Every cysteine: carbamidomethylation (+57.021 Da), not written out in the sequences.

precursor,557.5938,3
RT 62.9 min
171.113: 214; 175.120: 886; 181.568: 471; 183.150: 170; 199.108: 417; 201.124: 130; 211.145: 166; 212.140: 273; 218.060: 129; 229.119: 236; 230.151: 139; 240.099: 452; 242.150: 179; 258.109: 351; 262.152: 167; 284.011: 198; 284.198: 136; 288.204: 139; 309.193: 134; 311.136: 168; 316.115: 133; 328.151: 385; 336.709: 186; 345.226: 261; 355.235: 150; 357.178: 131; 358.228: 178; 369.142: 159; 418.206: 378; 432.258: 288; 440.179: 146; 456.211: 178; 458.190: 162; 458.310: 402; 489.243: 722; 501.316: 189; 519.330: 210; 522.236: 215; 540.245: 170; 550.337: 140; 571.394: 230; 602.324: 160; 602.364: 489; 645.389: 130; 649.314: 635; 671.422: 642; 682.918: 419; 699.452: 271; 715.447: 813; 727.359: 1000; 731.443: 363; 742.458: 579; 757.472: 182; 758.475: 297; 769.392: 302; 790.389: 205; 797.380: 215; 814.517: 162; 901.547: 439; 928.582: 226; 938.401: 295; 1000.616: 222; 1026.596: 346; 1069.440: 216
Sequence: GCGVAATELGMLAGADR, carrying a sodium ion in place of a proton (+21.982 Da) at an undetermined site, 90%
Precursor neutral mass: 1669.760 Da
Marked peaks:
175.120  y1
418.206  y4
489.243  y5
602.324  y6
790.389  y8
649.314  y13^2+
727.359  y15^2+
218.060  b2
938.401  b10
1069.440  b11
242.150  internal VAA

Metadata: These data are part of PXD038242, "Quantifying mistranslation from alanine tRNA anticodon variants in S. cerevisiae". Origin (species): Saccharomyces cerevisiae. Sample details: material: cells; medium: medium lacking leucine and uracil. The proteins underwent trypsin digestion. Data were collected with HCD fragmentation on Orbitrap Eclipse.